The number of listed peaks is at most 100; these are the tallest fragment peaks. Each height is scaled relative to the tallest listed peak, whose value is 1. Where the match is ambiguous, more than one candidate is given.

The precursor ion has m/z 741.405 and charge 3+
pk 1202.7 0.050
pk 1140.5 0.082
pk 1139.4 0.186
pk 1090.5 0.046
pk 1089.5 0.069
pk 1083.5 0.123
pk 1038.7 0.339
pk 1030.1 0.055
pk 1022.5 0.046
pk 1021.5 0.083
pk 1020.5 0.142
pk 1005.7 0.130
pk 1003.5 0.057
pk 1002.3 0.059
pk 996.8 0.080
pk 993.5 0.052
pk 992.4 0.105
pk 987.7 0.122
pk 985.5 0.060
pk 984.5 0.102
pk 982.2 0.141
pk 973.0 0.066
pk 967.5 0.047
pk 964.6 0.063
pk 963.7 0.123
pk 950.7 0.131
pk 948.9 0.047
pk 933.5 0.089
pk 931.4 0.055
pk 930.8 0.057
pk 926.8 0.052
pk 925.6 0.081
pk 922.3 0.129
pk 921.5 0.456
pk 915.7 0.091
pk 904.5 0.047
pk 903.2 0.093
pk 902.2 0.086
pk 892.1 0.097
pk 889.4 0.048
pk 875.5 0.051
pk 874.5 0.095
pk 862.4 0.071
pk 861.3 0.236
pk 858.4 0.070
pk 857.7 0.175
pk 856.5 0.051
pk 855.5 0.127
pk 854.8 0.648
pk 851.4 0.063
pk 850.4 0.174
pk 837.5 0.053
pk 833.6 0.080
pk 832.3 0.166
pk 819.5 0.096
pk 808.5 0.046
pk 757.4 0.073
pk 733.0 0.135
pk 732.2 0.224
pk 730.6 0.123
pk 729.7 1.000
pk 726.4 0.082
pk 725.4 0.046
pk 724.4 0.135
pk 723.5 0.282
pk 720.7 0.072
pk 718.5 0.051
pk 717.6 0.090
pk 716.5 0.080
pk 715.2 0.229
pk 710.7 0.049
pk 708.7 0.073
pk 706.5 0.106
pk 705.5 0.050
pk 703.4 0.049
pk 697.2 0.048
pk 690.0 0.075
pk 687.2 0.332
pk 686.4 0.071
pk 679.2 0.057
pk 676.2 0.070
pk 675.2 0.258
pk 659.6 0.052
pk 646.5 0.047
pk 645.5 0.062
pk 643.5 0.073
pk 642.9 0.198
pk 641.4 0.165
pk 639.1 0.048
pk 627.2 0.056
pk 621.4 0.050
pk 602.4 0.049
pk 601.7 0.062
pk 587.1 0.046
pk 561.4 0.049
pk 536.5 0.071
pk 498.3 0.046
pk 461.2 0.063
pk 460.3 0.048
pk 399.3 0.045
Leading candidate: VIINTYGIGTGLSTSDQELLK [very likely]
Modified residues: none
Intensity explained: 22%
Protein match: VWFA and cache domain-containing protein 1 (CGI_10013134, K1Q5Q0)
Position in protein: 335-355
Species: Magallana gigas
Measured neutral mass: 2221.193 Da
Fragment ions: 832.3: y7, 933.5: y8, 1020.5: y9, 675.2: y13++, 892.1: y17++, 1005.7: y19++, 874.5: b8, 931.4: b9, 1089.5: b11, 1202.7: b12, 861.3: b17++, 925.6: b18++, 982.2: b19++, 1038.7: b20++, 687.2: b14-H2O++, 875.5: b8 isotope, 1021.5: y9 isotope, 1090.5: b11 isotope

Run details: Sample from Magallana gigas. Conditions of this sample: material: gill mitochondria; extract: phosphoprotein-enriched mitochondrial proteins. For digestion, trypsin was used. MS2 resolution: low (0.5 m/z tolerance).